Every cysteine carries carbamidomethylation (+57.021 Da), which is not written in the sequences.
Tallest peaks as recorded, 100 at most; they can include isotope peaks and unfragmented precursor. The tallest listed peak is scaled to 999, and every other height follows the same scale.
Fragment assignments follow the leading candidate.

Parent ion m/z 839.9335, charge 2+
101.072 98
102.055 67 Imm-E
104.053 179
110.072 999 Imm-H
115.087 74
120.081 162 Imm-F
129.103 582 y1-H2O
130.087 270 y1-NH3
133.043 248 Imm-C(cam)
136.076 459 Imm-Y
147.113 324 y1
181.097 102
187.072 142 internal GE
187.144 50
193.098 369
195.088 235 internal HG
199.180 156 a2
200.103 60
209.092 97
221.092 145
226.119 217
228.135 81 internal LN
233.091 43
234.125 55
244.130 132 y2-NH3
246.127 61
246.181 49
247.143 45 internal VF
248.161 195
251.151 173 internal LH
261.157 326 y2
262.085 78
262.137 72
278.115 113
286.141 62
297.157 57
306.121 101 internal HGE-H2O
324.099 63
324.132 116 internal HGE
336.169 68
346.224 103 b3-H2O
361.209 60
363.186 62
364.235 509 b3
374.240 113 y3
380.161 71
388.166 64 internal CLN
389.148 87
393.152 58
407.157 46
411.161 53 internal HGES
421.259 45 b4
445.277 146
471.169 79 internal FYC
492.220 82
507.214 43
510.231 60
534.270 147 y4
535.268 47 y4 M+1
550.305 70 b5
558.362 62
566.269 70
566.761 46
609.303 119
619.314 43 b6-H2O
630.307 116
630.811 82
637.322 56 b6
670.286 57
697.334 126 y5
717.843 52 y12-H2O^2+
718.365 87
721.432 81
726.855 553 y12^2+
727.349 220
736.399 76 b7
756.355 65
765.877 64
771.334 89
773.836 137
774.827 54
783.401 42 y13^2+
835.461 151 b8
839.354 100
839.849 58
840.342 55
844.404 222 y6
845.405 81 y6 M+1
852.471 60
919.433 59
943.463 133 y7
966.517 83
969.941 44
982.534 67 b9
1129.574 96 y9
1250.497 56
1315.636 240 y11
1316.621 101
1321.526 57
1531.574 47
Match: ILHGESVVFYCLNK, near certain, 99%
Mods: only the fixed ones | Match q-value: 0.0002 | Organism: Salmo salar

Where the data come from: Sample organism: Salmo salar. Experimental condition: material: blood serum. Peptides were produced with trypsin as the protease. MS/MS on Q Exactive, fragmentation by HCD.